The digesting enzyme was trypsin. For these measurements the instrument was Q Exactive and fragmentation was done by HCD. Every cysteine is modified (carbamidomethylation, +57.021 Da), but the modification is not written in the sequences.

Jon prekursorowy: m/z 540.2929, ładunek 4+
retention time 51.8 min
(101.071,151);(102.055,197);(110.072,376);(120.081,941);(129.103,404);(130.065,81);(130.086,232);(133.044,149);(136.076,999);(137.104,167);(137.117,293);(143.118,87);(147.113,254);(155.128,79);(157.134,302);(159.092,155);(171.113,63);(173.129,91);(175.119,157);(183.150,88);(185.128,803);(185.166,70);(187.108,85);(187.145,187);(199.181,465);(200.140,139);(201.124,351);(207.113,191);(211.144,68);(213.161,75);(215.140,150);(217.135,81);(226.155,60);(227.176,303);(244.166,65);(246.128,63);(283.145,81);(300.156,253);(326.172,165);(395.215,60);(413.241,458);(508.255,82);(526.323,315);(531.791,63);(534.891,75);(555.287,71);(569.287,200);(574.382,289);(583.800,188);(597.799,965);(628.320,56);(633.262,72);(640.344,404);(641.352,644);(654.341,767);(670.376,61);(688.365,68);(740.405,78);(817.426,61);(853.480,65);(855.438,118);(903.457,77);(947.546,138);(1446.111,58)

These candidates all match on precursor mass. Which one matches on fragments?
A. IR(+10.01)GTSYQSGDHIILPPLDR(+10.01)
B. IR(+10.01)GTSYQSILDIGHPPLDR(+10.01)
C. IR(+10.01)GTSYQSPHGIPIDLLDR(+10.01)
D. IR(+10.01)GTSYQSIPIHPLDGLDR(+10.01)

It is C, IR(+10.01)GTSYQSPHGIPIDLLDR(+10.01).

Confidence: 0.99
Identified fragments:
y1	185.128
y2	300.156
y3	413.241
y4	526.323
y5	641.352
y14²⁺	817.426
b6	688.365
b8	903.457
b10²⁺	569.287
b11²⁺	597.799
b12²⁺	654.341
y8-NH3	947.546
int. GI-CO	143.118
int. GI	171.113
int. IP-CO	183.150
int. LL-CO	199.181
int. IP	211.144
int. LL	227.176
int. PID	326.172
imm Q	101.071
imm H	110.072
imm Y	136.076